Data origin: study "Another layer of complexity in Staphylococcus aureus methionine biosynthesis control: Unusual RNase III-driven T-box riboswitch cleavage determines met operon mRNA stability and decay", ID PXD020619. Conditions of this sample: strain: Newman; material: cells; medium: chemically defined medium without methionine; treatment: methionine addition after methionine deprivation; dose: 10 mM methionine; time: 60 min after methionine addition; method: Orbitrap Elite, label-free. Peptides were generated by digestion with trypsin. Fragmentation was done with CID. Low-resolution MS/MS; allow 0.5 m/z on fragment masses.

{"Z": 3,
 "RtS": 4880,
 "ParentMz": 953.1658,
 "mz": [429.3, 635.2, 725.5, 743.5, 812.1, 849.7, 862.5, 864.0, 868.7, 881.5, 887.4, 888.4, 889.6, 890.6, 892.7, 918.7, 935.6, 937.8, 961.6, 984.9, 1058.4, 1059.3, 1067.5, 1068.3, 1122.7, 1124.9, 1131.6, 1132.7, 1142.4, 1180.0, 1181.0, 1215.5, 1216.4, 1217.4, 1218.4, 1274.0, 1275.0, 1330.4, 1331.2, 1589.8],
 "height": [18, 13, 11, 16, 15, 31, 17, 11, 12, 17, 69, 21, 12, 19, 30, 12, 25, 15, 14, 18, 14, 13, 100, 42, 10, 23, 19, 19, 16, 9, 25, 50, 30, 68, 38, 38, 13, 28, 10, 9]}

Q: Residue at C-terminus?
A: The residue is lysine (K).

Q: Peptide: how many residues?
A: A total of 27 residues.

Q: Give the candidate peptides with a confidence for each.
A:
1. VVILGQDPYHGPNQAHGLAFSVQPNAK 99%

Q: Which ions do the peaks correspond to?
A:
ion	m/z
y20++	1067.5
y25+++	887.4
y23++	1217.4
b23++	1215.5
y24++	1274.0
y24+++	849.7
b17++	892.7
y25++	1330.4
y21++	1124.9
y11	1131.6
y8	890.6
b19++	984.9
y4	429.3
b22-H2O++	1142.4
y7	743.5
y23+++	812.1
b20++ or y20-H2O++	1058.4
y9	961.6
y12++	635.2
y17++	868.7
b16++	864.0
b10	1122.7
b15	1589.8

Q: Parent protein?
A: Uracil-DNA glycosylase (ung, A6QEN4), residues 53 to 79.

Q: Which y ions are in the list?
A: y4, y7, y8, y9, y11, y12, y17, y20, y21, y23, y24 and y25.

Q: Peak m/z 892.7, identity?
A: Peak m/z 892.7 -> b17++: the first 17 residues (VVILGQDPYHGPNQAHG), charge 2+.